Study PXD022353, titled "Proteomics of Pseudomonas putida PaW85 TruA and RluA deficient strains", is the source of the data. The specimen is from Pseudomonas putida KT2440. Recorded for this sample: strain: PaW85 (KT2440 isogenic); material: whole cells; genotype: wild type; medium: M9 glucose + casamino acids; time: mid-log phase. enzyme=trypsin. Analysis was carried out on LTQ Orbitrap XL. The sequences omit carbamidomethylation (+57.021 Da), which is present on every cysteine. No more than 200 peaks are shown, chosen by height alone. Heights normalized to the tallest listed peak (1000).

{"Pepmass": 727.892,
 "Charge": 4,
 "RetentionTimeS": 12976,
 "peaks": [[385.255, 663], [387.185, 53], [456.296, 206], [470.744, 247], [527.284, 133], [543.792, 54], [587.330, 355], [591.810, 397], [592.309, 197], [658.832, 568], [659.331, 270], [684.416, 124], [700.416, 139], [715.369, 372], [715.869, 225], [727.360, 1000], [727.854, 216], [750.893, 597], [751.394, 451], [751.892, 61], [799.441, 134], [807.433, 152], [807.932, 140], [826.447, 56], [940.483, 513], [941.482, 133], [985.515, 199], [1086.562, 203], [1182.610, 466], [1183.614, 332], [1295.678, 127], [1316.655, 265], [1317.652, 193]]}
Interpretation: IADRIEQNLELLAITETWDNGKPIR
How sure: 50%
Lower-ranked matches: IADRIEQNLEILAITETWDNGKPIR, 50%
Measured neutral mass: 2907.539 Da
Peak labels (first sequence):
385.26: y3
750.89: y13^2
658.83: y11^2
940.48: b8
1182.61: b10
751.39: y13^2 13C
591.81: b10^2
715.37: y12^2
1183.61: b10 13C
659.33: y11^2 13C
1316.66: y11
470.74: b8^2
715.87: y12^2 13C
1086.56: y9
985.52: y8
592.31: b10^2 13C
1317.65: y11 13C
807.43: y14^2
807.93: y14^2 13C
799.44: y7
527.28: b9^2
941.48: b8 13C
1295.68: b11
684.42: y6
751.89: y13^2 13C2
826.45: b7
543.79: y9^2